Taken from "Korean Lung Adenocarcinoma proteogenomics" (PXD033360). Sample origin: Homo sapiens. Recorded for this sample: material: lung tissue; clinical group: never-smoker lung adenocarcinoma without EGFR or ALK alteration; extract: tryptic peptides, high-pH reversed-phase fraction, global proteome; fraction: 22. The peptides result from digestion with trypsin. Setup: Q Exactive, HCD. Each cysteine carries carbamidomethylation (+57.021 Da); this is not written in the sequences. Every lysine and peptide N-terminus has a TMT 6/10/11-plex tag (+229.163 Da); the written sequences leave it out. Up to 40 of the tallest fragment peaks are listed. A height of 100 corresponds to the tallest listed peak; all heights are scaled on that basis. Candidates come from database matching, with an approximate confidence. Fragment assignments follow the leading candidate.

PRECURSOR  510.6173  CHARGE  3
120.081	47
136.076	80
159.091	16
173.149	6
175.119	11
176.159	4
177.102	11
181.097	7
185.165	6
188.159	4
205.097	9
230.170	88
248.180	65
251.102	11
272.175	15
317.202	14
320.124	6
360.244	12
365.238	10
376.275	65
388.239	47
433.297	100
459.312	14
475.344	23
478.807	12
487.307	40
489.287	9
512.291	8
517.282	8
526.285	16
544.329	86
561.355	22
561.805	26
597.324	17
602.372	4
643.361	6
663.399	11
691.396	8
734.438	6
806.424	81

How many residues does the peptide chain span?
Number of residues: 10.

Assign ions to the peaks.
y1+ +K (376.28); y2+ +G (433.30); y3+ +Q (561.36); b1+ +S (317.20); b2+ +A (388.24); b3+ +V (487.31); b4+ +G (544.33); b5+ +F (691.40); b6+ +D (806.42); a2+ (360.24); a3+ (459.31); a5+ (663.40); internal GF-CO (177.10); internal GF (205.10); internal GFD (320.12); immonium F (120.08); immonium Y (136.08); cleaved tag (230.17)

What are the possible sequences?
SAVGFDYQGK, very strong, 99%

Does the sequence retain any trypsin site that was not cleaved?
It has none.